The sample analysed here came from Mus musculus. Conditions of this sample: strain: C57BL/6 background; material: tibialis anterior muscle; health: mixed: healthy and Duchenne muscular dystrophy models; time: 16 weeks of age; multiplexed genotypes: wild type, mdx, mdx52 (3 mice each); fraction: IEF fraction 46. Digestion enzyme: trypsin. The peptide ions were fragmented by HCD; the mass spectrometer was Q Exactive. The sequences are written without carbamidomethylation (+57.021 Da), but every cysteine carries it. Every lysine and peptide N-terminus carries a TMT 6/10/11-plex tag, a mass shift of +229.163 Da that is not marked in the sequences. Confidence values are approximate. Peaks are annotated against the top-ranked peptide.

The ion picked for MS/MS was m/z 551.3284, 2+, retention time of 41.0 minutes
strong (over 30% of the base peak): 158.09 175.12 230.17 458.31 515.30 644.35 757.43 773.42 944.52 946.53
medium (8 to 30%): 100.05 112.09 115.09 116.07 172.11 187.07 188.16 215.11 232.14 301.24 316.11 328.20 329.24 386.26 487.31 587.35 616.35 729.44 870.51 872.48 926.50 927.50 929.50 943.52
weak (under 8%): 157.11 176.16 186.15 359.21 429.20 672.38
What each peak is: imm(R-NH3) = 112.09; y(1)-H2O = 157.11; y(1)-NH3 = 158.09; y(1) = 175.12; int. GE = 187.07; y(2)-NH3 = 215.11; tag ion = 230.17; y(2) = 232.14; a(1) = 301.24; int. GEE = 316.11; y(3)-NH3 = 328.20; b(1) = 329.24; b(2) = 386.26; int. GEEL = 429.20; y(4) = 458.31; a(3) = 487.31; b(3) = 515.30; y(5) = 587.35; a(4) = 616.35; b(4) = 644.35; a(5) = 729.44; b(5) = 757.43; y(7) = 773.42; b(6) = 870.51
Leading candidate: VGEELLGR
Probability: 99%
Modifications: only the fixed ones | Formula: C45[13C]4H85N12[15N]O15 | Monoisotopic mass: 1100.6393 Da | Precursor mass error: +2.7 ppm | Bonds covered: 7 of 7 | Source protein: ATP synthase F(1) complex subunit alpha, mitochondrial (Atp5f1a, Q03265) | Protein's organism: Mus musculus | Precursor neutral mass: 1100.642 Da | Order not fixed by the main ion series: none